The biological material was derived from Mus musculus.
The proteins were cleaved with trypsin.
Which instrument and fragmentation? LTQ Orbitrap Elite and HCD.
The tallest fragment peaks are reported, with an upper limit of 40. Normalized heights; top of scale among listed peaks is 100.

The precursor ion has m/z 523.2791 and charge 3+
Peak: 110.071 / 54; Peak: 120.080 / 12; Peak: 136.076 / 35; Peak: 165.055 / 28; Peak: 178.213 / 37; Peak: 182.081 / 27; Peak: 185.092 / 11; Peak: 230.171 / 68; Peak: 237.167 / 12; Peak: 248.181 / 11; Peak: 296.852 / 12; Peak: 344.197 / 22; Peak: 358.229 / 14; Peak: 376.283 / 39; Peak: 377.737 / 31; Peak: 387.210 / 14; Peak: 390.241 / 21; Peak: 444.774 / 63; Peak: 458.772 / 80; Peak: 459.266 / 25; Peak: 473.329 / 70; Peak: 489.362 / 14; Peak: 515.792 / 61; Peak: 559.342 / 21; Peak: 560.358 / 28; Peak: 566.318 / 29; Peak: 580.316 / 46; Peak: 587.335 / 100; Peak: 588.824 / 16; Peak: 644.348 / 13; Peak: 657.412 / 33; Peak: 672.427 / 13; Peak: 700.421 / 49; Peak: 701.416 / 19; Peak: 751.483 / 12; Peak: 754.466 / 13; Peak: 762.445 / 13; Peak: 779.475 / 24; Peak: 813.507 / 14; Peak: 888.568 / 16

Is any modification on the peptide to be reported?
Yes. Modification list: a TMT 6/10/11-plex tag on the N-terminus.

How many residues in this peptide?
Residue count: 10.

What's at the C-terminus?
That is tyrosine (Y).

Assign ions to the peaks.
182.081 [y1 +Y]; 779.475 [b4]; 390.241 [b4^2]; 458.772 [b5^2 +H]; 515.792 [b6^2 +N]; 580.316 [b7^2 +E]; 644.348 [b8^2 +Q]; 762.445 [b4-17]; 751.483 [a4]; 110.071 [imm H]; 120.080 [imm F]; 136.076 [imm Y]; 230.171 [cleaved tag]

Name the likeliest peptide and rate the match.
- [+229.1629]-RFVFHNEQVY [0.99]

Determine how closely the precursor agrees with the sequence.
Theoretical m/z 523.2788; mass error +0.6 ppm.

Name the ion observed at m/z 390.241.
m/z 390.241 is identified as b4^2, representing the first 4 residues (RFVF), charge 2+.

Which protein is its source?
Four and a half LIM domains protein 1 (Fhl1, P97447), residues 263 to 272.